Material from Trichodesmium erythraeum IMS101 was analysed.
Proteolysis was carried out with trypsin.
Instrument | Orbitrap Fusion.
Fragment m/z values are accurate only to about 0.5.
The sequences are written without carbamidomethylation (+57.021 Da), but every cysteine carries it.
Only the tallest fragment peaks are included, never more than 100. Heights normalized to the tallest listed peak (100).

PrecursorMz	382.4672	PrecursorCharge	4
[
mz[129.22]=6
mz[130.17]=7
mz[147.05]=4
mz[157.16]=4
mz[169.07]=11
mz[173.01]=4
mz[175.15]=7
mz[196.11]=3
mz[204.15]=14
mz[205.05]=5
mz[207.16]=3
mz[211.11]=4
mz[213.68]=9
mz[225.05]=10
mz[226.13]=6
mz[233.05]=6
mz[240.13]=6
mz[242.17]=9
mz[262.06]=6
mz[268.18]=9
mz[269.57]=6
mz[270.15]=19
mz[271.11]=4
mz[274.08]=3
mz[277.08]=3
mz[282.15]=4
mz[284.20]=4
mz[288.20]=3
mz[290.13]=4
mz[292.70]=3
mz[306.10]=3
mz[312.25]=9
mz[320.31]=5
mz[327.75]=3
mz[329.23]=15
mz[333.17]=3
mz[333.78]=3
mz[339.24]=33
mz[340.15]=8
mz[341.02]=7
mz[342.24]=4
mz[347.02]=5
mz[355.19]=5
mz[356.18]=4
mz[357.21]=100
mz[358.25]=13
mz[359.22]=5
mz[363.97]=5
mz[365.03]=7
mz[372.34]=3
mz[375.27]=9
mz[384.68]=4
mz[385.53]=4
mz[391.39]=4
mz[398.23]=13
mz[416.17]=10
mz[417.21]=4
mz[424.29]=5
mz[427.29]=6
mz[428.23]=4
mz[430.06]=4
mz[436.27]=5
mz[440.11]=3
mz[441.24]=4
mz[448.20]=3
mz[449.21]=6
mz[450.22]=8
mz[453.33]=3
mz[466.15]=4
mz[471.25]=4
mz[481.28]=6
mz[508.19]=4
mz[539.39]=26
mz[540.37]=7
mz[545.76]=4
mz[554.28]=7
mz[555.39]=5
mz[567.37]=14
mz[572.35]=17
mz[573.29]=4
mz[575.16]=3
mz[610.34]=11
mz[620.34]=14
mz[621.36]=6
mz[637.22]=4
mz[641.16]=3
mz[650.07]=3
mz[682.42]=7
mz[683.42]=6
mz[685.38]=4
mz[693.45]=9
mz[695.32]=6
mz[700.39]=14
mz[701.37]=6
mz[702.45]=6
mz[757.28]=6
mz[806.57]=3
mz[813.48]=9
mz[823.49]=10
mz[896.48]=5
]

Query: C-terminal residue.
Lysine (K).

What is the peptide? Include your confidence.
RISPIM(ox)IQRPDGK
Confidence: very strong

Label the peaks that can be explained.
- 147.05: y1
- 204.15: y2
- 242.17: a2
- 270.15: b2
- 329.23: a3
- 339.24: b3-H2O
- 357.21: b3
- 358.25: b3 isotope
- 398.23: y4-H2O or y7-H2O^2
- 416.17: y4
- 417.21: y4 isotope
- 539.39: a5
- 554.28: y5-H2O
- 567.37: b5
- 572.35: y5
- 573.29: y5 isotope
- 620.34: y11-H2O^2
- 700.39: y6
- 701.37: y6 isotope
- 813.48: y7